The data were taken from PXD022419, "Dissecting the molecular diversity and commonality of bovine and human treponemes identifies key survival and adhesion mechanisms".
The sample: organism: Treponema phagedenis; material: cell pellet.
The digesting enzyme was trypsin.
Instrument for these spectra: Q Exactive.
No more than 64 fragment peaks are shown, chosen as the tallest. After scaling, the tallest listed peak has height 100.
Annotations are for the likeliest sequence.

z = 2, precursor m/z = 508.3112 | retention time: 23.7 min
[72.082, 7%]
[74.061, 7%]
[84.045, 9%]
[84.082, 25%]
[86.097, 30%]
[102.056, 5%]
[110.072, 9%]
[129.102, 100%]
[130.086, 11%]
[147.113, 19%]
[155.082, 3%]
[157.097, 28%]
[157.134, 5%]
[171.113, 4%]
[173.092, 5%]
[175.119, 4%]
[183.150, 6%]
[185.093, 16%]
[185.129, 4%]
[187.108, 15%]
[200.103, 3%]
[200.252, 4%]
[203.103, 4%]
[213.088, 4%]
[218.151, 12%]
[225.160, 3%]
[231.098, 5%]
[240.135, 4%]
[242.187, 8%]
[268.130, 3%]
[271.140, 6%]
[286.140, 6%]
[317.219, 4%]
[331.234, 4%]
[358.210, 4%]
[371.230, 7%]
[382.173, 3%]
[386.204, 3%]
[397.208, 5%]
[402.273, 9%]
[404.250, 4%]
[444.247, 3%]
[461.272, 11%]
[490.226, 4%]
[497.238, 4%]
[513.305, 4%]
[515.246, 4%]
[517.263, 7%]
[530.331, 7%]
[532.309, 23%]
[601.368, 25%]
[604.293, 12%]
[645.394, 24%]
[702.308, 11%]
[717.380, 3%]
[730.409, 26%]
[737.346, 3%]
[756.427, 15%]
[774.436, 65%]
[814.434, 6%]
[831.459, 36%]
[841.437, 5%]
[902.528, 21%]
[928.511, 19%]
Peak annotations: 84.045 (immonium E-H2O) | 84.082 (immonium K-NH3) | 86.097 (immonium L/I) | 102.056 (immonium E) | 129.102 (y1-H2O+) | 130.086 (y1-NH3+) | 147.113 (y1+) | 225.160 (b2-NH3+) | 242.187 (b2+) | 317.219 (y3+) | 371.230 (b3+) | 404.250 (y4+) | 444.247 (y5-NH3+) | 461.272 (y5+) | 532.309 (y6+) | 645.394 (y7+) | 756.427 (b8+) | 774.436 (y8+) | 902.528 (y9+)
ID: LKEIAGSGIK
Probability: 99%
Could also be: none close
Mods: none; Formula: C45H82N12O14; Matched intensity: 51%; Bond coverage: 9 of 9; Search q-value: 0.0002; From protein: SAF domain protein (FUT82_11785, A0A0B7H211); Protein positions: 317-326; Observed mass: 1014.608 Da; Order taken from the database: none
Another precursor seems to contribute: SPTEAQALAK [z=2] - 185.093 (b2+) | 218.151 (y2+) | 286.140 (b3+) | 331.234 (y3+) | 402.273 (y4+) | 530.331 (y5+) | 601.368 (y6+) | 730.409 (y7+) | 831.459 (y8+) | 928.511 (y9+)